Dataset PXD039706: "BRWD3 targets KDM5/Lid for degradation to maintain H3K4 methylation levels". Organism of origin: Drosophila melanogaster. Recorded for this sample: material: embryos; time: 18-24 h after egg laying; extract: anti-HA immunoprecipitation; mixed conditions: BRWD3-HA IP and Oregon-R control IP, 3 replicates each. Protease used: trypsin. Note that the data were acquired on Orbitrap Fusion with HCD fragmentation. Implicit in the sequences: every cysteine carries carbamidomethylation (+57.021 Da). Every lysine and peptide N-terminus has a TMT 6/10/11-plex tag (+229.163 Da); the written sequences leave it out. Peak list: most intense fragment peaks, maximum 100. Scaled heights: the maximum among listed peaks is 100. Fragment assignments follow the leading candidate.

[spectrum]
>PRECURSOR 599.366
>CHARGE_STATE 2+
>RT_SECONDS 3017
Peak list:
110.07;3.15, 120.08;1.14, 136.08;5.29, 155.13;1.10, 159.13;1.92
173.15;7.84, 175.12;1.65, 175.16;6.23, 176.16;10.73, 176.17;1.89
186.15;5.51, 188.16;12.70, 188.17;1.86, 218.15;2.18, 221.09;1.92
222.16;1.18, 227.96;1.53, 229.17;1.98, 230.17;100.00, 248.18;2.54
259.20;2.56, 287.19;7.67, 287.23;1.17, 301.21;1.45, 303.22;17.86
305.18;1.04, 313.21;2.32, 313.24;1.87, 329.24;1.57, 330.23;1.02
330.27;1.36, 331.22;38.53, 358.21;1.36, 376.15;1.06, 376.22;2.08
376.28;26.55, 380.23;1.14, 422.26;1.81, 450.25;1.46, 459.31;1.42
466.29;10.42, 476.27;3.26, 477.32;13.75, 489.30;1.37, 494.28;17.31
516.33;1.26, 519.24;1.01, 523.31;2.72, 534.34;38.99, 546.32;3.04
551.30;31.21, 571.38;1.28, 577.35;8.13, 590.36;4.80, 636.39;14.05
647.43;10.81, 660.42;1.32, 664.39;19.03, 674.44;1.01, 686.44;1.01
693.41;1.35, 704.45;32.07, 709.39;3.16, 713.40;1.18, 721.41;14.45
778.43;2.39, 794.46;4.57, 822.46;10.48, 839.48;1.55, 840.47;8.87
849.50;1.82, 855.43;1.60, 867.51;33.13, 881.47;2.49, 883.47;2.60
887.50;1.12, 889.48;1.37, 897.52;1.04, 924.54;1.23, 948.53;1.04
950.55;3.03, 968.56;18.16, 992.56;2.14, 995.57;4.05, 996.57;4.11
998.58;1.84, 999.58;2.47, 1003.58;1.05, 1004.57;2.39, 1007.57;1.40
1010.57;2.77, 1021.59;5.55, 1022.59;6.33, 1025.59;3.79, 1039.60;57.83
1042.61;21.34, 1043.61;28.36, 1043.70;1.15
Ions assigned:
* 376.28 = y1
* 477.32 = y2
* 534.34 = y3
* 647.43 = y4
* 704.45 = y5
* 867.51 = y6
* 331.22 = b1
* 494.28 = b2
* 551.30 = b3
* 664.39 = b4
* 721.41 = b5
* 822.46 = b6
* 459.31 = y2-H2O
* 516.33 = y3-H2O
* 686.44 = y5-H2O
* 849.50 = y6-H2O
* 476.27 = b2-H2O
* 303.22 = a1
* 466.29 = a2
* 523.31 = a3
* 636.39 = a4
* 693.41 = a5
* 794.46 = a6
* 590.36 = prec-H2O++
* 221.09 = int(YG)
* 136.08 = immonium Y
* 230.17 = tag ion
Peptide call: TYGLGTK - firm
Modifications: only the fixed ones
Elemental formula: C49[13C]8H94N10[15N]2O15
Calculated monoisotopic mass: 1196.7171 Da
Matched intensity: 60%
Backbone bonds with an ion: 6 of 6
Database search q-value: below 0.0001
Neutral mass: 1196.717 Da